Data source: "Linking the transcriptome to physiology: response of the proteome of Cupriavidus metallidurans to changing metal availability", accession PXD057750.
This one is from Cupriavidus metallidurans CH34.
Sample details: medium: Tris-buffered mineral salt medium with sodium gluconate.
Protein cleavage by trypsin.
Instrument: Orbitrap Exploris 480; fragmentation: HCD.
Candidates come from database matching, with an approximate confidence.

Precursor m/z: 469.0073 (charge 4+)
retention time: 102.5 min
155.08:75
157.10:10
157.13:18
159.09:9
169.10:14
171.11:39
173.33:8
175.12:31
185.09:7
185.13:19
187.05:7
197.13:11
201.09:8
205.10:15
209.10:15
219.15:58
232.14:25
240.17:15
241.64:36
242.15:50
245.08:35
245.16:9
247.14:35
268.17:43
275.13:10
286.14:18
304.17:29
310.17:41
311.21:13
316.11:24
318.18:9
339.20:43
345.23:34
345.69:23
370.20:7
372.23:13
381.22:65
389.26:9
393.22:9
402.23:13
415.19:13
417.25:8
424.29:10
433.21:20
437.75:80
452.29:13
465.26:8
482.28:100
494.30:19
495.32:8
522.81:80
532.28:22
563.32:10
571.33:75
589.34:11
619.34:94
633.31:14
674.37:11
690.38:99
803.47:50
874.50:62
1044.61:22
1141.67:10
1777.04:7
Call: VFGLDEAPGIALAHHLGR, 0.99
Calculated monoisotopic mass: 1872.0006 Da; Share of listed intensity explained: 89%; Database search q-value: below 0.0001; From protein: Phytoene synthase (crtB, Q1LFR0); Taxon: Cupriavidus metallidurans; Observed mass: 1872.000 Da
Fragment ions: int(PG) (155.08) | int(IA-CO) (157.13) | int(AP) (169.10) | int(GL) (171.11) | y1 (175.12) | int(IA) (185.13) | int(EA) (201.09) | int(FG) (205.10) | int(AH) (209.10) | a2 (219.15) | y2 (232.14) | y4 2+ (241.64) | int(GIA) (242.15) | int(DE) (245.08) | b2 (247.14) | int(PGI) (268.17) | int(HH) (275.13) | int(GLD) (286.14) | b3 (304.17) | y5 2+ (310.17) | int(DEA) (316.11) | int(FGL) (318.18) | int(APGI) (339.20) | y3 (345.23) | y6 2+ (345.69) | y11 3+ (381.22) | int(ALAH) (393.22) | y7 2+ (402.23) | b4 (417.25) | int(FGLD) (433.21) | y8 2+ (437.75) | int(PGIAL) (452.29) | y4-NH3 (465.26) | y4 (482.28) | y9 2+ (494.30) | y10 2+ (522.81) | b5 (532.28) | y11 2+ (571.33) | y5 (619.34) | y6 (690.38) | y7 (803.47) | y8 (874.50) | y10 (1044.61) | y11 (1141.67)